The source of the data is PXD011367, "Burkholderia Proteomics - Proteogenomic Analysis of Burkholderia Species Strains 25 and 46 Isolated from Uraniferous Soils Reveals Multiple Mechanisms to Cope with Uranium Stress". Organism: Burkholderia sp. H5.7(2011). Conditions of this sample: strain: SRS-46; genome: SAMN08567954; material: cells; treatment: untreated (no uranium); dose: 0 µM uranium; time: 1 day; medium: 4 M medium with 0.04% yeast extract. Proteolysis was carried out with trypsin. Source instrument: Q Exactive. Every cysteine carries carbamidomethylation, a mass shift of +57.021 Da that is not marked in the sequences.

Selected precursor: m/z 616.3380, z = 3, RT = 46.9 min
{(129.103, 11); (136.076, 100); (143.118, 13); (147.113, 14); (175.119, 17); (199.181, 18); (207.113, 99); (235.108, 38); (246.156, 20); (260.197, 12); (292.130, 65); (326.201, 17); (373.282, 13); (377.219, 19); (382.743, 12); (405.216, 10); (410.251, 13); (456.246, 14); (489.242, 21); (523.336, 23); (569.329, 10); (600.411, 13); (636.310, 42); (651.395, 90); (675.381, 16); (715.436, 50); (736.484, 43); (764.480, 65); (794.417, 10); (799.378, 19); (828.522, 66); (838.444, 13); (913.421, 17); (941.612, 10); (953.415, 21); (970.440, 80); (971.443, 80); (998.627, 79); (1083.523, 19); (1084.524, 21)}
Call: RPVGLQIIGNYFNEAR, 99%
Mass error: +3.9 ppm; Explained intensity: 55%; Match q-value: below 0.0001; Neutral mass: 1845.992 Da; Order taken from the database: R1-G4, N13-E14
Fragment annotation:
Imm-Y 136.076
y(1) 175.119
y(2) 246.156
b(6)^2+ 326.201
b(7)^2+ 382.743
b(4) 410.251
y(4) 489.242
b(5) 523.336
y(5) 636.310
b(6) 651.395
a(7) 736.484
b(7) 764.480
y(6) 799.378
y(7) 913.421
y(8)-17 953.415
y(8) 970.440
y(8) M+1 971.443
y(9) 1083.523
y(9) M+1 1084.524
Likely interfering peptide: AYGLIDQVLLK [z=2] - y(1) 147.113, b(2) 235.108, y(2) 260.197, b(3) 292.130, y(3) 373.282, b(4) 405.216, y(5) 600.411, y(6) 715.436, y(7) 828.522, y(8) 941.612, y(9) 998.627